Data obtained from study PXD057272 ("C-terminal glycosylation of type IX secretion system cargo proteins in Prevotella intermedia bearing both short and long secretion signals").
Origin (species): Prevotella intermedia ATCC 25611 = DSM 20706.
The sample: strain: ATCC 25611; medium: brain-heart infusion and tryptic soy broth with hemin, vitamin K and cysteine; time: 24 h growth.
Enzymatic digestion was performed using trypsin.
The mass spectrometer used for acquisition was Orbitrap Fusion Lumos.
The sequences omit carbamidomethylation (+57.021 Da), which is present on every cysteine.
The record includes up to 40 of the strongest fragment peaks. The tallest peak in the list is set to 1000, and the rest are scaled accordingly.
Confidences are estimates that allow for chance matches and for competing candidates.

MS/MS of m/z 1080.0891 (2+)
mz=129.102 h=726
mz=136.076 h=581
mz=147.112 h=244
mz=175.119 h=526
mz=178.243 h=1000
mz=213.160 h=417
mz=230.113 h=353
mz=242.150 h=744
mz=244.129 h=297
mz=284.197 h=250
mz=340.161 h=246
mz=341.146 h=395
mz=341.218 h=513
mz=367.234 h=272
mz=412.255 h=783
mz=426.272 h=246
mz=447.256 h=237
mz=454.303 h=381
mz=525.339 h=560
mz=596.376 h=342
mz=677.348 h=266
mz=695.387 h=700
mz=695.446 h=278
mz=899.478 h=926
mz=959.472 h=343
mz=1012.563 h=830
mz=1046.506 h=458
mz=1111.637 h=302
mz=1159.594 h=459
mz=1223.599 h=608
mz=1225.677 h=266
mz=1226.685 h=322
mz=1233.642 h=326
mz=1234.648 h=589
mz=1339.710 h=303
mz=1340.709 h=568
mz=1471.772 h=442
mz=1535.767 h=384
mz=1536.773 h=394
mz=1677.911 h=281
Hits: {"GALVLAVAQILSAM[+15.9949]QTETGAAK": "90%"}
PTMs: oxidation on M14 | Theoretical neutral mass: 2158.1668 Da | Bond coverage: 10 of 21 | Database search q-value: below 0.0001 | Precursor neutral mass: 2158.164 Da | Residues the ladder does not order: G1-L3, Q9-I10, L11-Q15, T16-E17, T18-A21
Fragment assignments:
| m/z | ion |
|---|---|
| 147.112 | y1 |
| 447.256 | y5 |
| 677.348 | y7 |
| 1223.599 | y12 |
| 1535.767 | y15 |
| 242.150 | b3 |
| 341.218 | b4 |
| 454.303 | b5 |
| 525.339 | b6 |
| 695.446 | b8 |
| 129.102 | y1-H2O |
| 1046.506 | y11-CH4SO |
| 1159.594 | y12-CH4SO |
| 1471.772 | y15-CH4SO |
| 230.113 | internal TGA |
| 284.197 | internal ALV |
| 412.255 | internal VAQI |
| 426.272 | internal AQIL |
| 1536.773 | y15 iso1 |